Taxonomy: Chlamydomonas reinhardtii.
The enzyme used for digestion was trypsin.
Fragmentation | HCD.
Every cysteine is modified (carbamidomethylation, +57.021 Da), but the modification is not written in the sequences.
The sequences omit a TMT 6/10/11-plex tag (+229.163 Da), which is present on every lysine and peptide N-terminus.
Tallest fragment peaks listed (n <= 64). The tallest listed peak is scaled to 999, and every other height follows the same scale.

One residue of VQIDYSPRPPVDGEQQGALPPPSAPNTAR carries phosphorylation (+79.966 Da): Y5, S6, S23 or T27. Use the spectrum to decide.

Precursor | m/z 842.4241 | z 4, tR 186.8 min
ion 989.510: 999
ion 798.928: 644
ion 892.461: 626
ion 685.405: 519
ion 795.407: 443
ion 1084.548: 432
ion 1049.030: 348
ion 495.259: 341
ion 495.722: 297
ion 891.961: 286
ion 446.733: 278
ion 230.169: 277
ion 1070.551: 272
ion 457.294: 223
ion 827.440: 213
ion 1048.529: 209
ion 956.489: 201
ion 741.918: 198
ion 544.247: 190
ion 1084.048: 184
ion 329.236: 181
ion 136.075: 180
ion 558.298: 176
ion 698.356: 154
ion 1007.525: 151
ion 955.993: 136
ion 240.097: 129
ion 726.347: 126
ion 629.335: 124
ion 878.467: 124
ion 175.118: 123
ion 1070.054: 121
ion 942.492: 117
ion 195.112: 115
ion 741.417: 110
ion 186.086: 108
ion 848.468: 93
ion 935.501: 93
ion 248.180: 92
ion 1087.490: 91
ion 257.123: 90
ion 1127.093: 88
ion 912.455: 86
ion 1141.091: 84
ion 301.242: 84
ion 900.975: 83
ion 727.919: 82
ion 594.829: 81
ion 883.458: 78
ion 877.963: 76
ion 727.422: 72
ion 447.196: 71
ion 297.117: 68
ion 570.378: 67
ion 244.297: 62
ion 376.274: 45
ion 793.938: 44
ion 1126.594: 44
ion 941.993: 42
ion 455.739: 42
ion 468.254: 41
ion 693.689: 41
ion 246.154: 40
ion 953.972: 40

y5 at 558.298 and y6 at 629.335: consistent with S23, not with T27. Looking at y9^2 at 495.722, b12^2 at 798.928 and b14^2 at 891.961, the match is with S23, not with S6. S23 accounts for y9^2 at 495.722, b12^2 at 798.928 and b14^2 at 891.961, which Y5 cannot do. It sits on S23: VQIDYSPRPPVDGEQQGALPPPS[+79.9663]APNTAR.

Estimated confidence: very strong
Peak annotations: 136.075 = imm Y | 175.118 = y1 | 186.086 = internal-QG | 195.112 = internal-PP | 230.169 = whole tag | 246.154 = y2 | 257.123 = internal-QQ | 301.242 = a1 | 329.236 = b1 | 446.733 = y9-H3PO4^2 | 447.196 = y8^2 | 457.294 = b2 | 495.259 = y10-H3PO4^2 | 495.722 = y9^2 | 544.247 = y10^2 | 558.298 = y5 | 570.378 = b3 | 594.829 = b8^2 | 629.335 = y6 | 685.405 = b4 | 698.356 = y7-H3PO4 | 741.417 = b11^2 | 741.918 = b11^2 13C | 795.407 = y8-H3PO4 | 798.928 = b12^2 | 827.440 = b13^2 | 848.468 = b5 | 891.961 = b14^2 | 892.461 = y9-H3PO4 | 935.501 = b6 | 955.993 = b15^2 | 956.489 = b15^2 13C | 989.510 = y10-H3PO4 | 1048.529 = b17^2 | 1049.030 = b17^2 13C | 1084.048 = b18^2 | 1084.548 = b18^2 13C | 1087.490 = y10